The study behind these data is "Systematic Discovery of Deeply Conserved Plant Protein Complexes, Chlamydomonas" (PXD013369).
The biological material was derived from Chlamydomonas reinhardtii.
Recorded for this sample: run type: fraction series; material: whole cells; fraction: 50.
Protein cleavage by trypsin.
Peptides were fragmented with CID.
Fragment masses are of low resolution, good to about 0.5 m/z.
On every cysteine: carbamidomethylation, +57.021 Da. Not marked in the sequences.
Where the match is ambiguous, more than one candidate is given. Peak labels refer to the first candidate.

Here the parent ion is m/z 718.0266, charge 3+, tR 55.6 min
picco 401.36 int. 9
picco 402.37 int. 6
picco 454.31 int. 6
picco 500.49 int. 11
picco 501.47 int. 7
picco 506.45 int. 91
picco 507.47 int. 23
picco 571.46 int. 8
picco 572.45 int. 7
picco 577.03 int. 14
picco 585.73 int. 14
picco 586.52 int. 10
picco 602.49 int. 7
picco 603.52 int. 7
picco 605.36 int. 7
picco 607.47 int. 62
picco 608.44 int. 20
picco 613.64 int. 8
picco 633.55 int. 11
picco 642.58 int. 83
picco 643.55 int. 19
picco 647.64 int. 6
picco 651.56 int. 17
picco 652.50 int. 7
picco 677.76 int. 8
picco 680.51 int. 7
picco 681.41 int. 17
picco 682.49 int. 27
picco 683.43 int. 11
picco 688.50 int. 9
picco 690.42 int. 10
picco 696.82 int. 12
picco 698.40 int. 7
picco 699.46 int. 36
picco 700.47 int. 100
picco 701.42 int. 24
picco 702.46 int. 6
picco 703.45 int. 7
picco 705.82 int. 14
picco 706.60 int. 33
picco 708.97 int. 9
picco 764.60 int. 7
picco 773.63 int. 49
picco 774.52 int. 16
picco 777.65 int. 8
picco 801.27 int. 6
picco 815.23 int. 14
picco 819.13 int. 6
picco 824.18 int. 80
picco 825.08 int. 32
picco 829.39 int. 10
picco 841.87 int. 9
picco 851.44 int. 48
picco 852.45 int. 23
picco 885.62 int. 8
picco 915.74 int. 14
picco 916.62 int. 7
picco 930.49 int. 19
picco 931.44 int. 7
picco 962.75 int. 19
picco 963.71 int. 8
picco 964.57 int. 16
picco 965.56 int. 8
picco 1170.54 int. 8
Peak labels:
506.45,y4
607.47,y5
851.44,y7
964.57,y8
577.03,y10^2
651.56,b13^2
773.63,b15^2
824.18,b16^2
703.45,y6-17
603.52,y11-18^2
699.46,b7-18
700.47,b7-17
1170.54,b12-18
642.58,b13-18^2
764.60,b15-18^2
815.23,b16-18^2
507.47,y4 isotope
608.44,y5 isotope
701.42,b7-17 isotope
852.45,y7 isotope
965.56,y8 isotope
Assignment: QMGTVTVPDASTLMITPFDK 0.90
Modifications: none | Monoisotopic mass: 2151.0592 Da | Precursor error: -0.6 ppm | Explained intensity: 60% | Bond coverage: 5 of 19 | From protein: Ribosome-recycling factor, chloroplastic (CHLRE_03g156050v5, A0A2K3DW10) | Protein positions: 141-160 | Organism: Chlamydomonas reinhardtii | Precursor neutral mass: 2151.058 Da